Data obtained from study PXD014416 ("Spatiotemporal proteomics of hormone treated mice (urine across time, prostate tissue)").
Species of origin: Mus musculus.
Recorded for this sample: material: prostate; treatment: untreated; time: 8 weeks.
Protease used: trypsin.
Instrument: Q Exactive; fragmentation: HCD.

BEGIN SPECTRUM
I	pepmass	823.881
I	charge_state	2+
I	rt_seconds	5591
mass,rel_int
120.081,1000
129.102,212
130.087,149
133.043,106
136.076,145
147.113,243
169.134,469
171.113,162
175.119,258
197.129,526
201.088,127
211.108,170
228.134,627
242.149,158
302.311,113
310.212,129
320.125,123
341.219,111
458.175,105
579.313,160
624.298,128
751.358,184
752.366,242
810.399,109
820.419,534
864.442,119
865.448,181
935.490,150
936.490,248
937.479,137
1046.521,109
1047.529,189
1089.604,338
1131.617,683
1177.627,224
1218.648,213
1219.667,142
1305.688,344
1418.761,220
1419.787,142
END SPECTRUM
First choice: DGFSFC[Carbamidomethyl]IPVSADGFK (confidence 0.90)
Chemical formula: C75H107N17O23S | Calculated monoisotopic mass: 1645.7446 Da | Intensity explained: 27% | Backbone bonds with an ion: 4 of 14 | Organism: Mus musculus | Precursor neutral mass: 1645.747 Da | Order not fixed by the main ion series: D1-F3, S4-I7, P8-V9, S10-F14
Peak assignments: Imm-F at 120.081, y1-18 at 129.102, y1-17 at 130.087, Imm-C(cam) at 133.043, y1 at 147.113, IPV internal at 310.212, b3 at 320.125, y6 at 624.298, y8 at 820.419